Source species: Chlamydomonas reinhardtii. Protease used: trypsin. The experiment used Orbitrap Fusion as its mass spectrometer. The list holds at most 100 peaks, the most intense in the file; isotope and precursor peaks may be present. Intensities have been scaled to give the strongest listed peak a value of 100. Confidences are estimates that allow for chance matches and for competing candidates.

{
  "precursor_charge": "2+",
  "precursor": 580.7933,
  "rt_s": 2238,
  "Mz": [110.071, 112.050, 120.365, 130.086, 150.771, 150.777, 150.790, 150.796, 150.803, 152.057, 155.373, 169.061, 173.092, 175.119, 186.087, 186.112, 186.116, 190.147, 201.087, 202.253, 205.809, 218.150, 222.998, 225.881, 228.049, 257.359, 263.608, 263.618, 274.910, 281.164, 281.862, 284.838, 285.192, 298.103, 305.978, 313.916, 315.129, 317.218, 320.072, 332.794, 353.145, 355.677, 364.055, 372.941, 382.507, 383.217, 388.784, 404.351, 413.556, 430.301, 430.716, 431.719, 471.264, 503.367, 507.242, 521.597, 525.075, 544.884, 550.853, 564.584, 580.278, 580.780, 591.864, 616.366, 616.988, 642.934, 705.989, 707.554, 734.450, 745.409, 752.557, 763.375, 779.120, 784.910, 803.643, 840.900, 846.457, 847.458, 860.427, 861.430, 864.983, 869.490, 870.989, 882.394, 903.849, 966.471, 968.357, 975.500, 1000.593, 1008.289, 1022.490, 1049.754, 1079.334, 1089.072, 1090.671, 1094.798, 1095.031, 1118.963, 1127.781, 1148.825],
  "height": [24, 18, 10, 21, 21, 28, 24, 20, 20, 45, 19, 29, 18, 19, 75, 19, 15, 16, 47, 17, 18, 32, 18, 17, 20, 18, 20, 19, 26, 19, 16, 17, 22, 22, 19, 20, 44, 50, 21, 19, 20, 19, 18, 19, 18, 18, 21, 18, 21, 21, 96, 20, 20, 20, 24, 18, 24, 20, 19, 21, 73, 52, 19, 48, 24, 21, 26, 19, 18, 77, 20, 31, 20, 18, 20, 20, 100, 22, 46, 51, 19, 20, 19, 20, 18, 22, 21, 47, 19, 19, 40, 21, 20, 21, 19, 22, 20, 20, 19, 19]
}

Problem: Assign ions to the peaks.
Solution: 130.086 y1-NH3, 169.061 b2-NH3, 186.087 b2, 218.150 y2, 298.103 b3-NH3, 315.129 b3, 317.218 y3, 430.301 y4, 616.366 y6, 745.409 y7, 846.457 y8, 847.458 y8 isotope, 975.500 y9

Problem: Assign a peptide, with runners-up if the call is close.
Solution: ANETEADIVAK (prob. 99%)

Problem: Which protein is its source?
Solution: tRNA (guanine(37)-N1)-methyltransferase (CHLRE_16g672041v5, A0A2K3CU03), residues 449 to 459.

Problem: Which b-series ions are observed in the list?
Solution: b2 and b3.

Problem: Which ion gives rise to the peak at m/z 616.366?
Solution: Peak m/z 616.366 -> y6: the last 6 residues (ADIVAK), charge 1+.

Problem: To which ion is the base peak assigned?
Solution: At m/z 846.457: y8, corresponding to the last 8 residues (TEADIVAK), charge 1+.